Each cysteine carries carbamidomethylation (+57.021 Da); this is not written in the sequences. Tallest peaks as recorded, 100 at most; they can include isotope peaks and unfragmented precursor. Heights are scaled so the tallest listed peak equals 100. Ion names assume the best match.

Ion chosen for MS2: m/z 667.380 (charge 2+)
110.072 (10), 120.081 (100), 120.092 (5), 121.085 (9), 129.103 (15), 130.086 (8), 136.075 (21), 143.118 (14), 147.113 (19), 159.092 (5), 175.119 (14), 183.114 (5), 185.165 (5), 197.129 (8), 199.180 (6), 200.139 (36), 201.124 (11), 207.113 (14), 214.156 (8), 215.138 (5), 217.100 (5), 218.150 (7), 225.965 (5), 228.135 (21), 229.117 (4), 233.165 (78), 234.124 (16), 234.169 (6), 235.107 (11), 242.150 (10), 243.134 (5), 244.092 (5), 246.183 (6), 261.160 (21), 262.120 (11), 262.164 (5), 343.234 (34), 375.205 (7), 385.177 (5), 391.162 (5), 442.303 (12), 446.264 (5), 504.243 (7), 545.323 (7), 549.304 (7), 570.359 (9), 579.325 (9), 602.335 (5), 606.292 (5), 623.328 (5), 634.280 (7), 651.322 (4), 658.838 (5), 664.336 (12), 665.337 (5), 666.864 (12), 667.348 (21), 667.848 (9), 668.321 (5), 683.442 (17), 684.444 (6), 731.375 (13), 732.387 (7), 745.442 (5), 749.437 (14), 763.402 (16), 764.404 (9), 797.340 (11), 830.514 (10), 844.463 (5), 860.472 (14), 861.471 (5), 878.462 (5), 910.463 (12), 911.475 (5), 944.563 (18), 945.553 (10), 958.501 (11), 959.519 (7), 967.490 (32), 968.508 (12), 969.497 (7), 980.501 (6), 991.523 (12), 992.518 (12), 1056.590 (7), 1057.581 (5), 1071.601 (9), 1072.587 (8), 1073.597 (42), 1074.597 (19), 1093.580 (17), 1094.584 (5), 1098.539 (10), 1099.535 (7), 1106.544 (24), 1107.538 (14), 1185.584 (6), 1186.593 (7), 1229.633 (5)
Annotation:
120.081 → imm. F
121.085 → imm. F isotope
129.103 → y1-H2O
130.086 → y1-NH3
147.113 → y1
233.165 → a2
234.169 → a2 isotope
246.183 → y2
261.160 → b2
262.164 → b2 isotope
343.234 → y3
375.205 → internal NFL
391.162 → internal ENF
442.303 → y4
504.243 → b4
570.359 → y5
634.280 → b5-NH3
651.322 → b5
683.442 → y6
684.444 → y6 isotope
830.514 → y7
944.563 → y8
991.523 → b8
1056.590 → y9-NH3
1073.597 → y9
1074.597 → y9 isotope
Proposed peptide: FIENFLQVPVK [0.99]
Formula: C65H100N14O16
Monoisotopic mass: 1332.7442 Da
Taxon: Scophthalmus maximus
Neutral mass: 1332.745 Da
Order not fixed by the main ion series: F1-I2
Probably mixed in: FSMGFVDSMIAK, charge 2, m/z 666.82; its peaks: y2 218.150, b2 235.107, y5 549.304, y6 664.336, y7 763.402, y9 967.490, y10 1098.539

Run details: The material is from Scophthalmus maximus. Conditions of this sample: material: liver lipid droplets; time: 48 hours post-injection; treatment: PBS injection (control). Digestion of the proteins employed trypsin. Peptides were fragmented with HCD and the spectra were recorded on Q Exactive HF.